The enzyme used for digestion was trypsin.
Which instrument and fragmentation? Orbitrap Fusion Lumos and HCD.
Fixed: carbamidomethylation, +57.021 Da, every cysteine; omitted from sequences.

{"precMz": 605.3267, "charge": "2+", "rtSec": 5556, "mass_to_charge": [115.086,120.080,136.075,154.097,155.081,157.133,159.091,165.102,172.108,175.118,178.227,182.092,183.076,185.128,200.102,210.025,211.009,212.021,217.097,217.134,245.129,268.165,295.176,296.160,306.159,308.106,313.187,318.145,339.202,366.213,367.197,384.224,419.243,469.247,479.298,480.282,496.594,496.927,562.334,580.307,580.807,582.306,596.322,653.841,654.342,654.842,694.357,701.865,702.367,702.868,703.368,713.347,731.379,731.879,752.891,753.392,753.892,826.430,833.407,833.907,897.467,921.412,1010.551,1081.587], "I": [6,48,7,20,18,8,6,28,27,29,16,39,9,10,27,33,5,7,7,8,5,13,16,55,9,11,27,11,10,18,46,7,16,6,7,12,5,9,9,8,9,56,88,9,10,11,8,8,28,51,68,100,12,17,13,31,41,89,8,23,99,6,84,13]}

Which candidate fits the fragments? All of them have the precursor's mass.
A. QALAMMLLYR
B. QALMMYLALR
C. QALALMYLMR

C, i.e. QALALMYLMR. Counting the matched b and y ions gives 8 for A, 6 for B and 12 for C.

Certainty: 0.99
Peak assignments: immonium Y at 136.075, int(AL-CO) at 157.133, a2 at 172.108, y1 at 175.118, b2-H2O at 182.092, b2-NH3 at 183.076, int(AL) at 185.128, b2 at 200.102, int(LM) at 245.129, b3-H2O at 295.176, b3-NH3 at 296.160, y2 at 306.159, b3 at 313.187, b4-H2O at 366.213, b4-NH3 at 367.197, b4 at 384.224, y3 at 419.243, b5-H2O at 479.298, b5-NH3 at 480.282, y4 at 582.306, p-H2O++ at 596.322, y5 at 713.347, y6 at 826.430, y7 at 897.467, y8 at 1010.551, y9 at 1081.587